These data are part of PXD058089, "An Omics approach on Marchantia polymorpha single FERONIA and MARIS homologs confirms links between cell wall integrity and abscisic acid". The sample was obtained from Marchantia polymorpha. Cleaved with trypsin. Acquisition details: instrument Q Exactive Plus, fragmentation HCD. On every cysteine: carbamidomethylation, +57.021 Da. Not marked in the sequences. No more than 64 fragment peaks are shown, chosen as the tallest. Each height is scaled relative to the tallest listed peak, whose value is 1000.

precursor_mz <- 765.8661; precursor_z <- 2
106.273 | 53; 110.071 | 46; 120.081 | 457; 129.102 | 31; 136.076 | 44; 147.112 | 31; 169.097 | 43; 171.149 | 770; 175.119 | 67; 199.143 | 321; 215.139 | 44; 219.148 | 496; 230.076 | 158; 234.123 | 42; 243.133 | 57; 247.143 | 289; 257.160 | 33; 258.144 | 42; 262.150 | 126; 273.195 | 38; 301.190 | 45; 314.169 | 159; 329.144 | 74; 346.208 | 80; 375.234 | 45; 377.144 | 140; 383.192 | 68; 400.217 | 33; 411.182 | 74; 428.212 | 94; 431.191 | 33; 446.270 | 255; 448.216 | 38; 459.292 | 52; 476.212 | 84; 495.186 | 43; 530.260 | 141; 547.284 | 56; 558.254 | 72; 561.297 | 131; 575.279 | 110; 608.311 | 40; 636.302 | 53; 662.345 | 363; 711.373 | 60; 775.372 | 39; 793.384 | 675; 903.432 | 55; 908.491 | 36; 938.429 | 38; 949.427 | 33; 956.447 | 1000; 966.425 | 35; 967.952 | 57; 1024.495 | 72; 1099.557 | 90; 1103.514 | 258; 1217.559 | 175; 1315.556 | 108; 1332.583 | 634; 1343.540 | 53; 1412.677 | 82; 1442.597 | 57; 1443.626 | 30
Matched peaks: y1 +R 175.119 | y2 +S 262.150 | y3 +I 375.234 | y4 +A 446.270 | y5 +D 561.297 | y6 +T 662.345 | y7 +M 793.384 | y8 +Y 956.447 | y9 +F 1103.514 | y10 +N 1217.559 | y11 +D 1332.583 | b2 +VV 199.143 | b3 +D 314.169 | b4 +N 428.212 | b5 +F 575.279 | y7-H2O 775.372 | y8-H2O 938.429 | y11-NH3 1315.556 | b4-NH3 411.182 | b5-NH3 558.254 | a2 171.149 | a4 400.217 | a5 547.284 | DN internal 230.076 | VDN internal 329.144 | DNF internal 377.144 | VDNF internal 476.212 | imm F 120.081 | imm Y 136.076
Sequence: VVDNFYMTDAISR
ID confidence: 99%
Elemental formula: C67H103N17O22S
Explained intensity: 72%
Residues the ladder does not order: none
Another precursor seems to contribute: FVIEAANHPTDPDADEILAQK (3+), giving y1 147.112 | b2 247.143 | y3 346.208 | y4 459.292 | y10 1099.557 | y13 1412.677